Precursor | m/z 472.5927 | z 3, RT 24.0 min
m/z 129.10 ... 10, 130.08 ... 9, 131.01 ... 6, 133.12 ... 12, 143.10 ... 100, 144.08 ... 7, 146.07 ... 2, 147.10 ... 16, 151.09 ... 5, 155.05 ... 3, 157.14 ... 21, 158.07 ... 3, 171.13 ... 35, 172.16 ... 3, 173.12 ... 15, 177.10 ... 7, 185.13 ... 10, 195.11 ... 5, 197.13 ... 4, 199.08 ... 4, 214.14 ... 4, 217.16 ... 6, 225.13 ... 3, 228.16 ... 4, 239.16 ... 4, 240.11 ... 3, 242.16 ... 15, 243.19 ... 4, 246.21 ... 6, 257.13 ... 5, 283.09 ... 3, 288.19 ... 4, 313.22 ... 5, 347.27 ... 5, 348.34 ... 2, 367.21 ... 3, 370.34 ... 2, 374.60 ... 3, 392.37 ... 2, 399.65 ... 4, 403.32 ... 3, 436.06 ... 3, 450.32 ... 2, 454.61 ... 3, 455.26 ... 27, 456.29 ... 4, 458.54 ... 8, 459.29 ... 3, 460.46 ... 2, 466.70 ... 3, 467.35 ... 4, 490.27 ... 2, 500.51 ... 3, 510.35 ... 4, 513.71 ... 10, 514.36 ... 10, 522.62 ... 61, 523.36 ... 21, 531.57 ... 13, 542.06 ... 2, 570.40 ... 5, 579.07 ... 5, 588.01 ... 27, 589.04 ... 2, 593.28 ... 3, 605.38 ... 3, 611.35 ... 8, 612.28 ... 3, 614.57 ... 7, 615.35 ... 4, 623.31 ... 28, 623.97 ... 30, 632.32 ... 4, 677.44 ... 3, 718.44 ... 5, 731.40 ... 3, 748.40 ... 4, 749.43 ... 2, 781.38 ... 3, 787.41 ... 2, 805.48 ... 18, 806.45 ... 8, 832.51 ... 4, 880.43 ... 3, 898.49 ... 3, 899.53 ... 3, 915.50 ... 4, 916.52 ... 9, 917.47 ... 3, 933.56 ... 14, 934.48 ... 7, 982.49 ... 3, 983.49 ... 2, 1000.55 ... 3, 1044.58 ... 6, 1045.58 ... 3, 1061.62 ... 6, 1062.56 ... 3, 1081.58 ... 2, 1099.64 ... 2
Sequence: GLALQQGHTYTVK [99%]
Mods: none
Calculated monoisotopic mass: 1414.7569 Da
Precursor error: -0.4 ppm
Share of listed intensity explained: 43%
Backbone bonds with an ion: 9 of 12
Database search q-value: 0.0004
Protein's organism: Ruminiclostridium cellulolyticum
Order taken from the database: G1-L2, Q6-G7, H8-T9
Matched peaks: 147.10 [y1]; 246.21 [y2]; 347.27 [y3]; 510.35 [y4]; 748.40 [y6]; 933.56 [y8]; 1061.62 [y9]; 531.57 [y9^2]; 588.01 [y10^2]; 623.31 [y11^2]; 171.13 [b2]; 242.16 [b3]; 129.10 [y1-18]; 228.16 [y2-18]; 143.10 [a2]; 214.14 [a3]; 455.26 [a5]; 805.48 [y7 or b8]; 749.43 [y6 13C]; 934.48 [y8 13C]; 1062.56 [y9 13C]

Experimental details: The proteins underwent trypsin digestion. How were the spectra acquired? On LTQ Orbitrap Elite, using HCD. Fragment masses are of low resolution, good to about 0.5 m/z.